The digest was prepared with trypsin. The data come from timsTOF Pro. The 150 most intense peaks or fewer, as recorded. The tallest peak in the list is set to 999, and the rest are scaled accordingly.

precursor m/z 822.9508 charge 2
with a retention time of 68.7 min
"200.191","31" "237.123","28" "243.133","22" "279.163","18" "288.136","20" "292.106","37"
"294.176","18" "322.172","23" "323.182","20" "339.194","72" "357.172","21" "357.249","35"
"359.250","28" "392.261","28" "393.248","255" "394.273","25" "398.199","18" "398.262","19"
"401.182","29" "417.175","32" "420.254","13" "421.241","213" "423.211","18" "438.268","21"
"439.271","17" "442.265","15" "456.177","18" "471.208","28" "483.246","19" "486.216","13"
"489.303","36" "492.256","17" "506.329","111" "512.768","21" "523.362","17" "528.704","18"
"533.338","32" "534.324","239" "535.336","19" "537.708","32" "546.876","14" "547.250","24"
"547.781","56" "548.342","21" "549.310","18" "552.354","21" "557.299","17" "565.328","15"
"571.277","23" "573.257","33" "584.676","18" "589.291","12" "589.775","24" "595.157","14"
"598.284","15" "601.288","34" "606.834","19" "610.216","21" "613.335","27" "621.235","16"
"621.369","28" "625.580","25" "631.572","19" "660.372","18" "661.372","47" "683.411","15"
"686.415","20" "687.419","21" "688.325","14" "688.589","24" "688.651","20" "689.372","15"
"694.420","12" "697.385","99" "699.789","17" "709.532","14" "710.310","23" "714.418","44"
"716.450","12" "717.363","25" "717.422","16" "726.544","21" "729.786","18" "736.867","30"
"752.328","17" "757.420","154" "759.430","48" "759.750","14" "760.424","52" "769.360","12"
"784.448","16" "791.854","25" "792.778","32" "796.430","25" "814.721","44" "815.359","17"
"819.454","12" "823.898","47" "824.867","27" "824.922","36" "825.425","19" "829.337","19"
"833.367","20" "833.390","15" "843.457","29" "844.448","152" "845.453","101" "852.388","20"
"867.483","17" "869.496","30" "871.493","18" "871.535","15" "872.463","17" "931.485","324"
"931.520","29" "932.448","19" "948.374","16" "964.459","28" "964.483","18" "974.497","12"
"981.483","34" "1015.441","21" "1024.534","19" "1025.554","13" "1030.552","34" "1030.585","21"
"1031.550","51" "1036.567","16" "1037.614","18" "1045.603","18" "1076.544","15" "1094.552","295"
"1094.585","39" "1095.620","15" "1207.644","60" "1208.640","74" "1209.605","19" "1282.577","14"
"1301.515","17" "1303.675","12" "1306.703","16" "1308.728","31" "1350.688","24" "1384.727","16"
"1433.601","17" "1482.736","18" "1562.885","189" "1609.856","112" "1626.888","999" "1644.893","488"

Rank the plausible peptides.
{"QPLVIYSSPGVM(+15.99)LPK": "99%"}

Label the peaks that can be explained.
322.172 b3-NH3 | 357.249 y3 | 401.182 internal-PGVM(+15.99) | 420.254 b4-H2O | 421.241 b4-NH3 | 438.268 b4 | 489.303 internal-LVIY | 533.338 b5-H2O | 534.324 b5-NH3 | 547.781 y10²⁺ | 660.372 y6 | 697.385 b6-NH3 | 714.418 b6 | 757.420 y7 | 844.448 y8 | 845.453 y8 iso1 | 931.485 y9 | 1024.534 b10-H2O | 1030.552 y10-CH4SO | 1076.544 y10-H2O | 1094.552 y10 | 1207.644 y11 | 1208.640 y11 iso1 | 1306.703 y12 | 1384.727 b13-NH3 | 1644.893 precursor

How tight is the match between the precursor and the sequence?
The theoretical value, m/z 822.9551, yields a relative error of -5.2 ppm.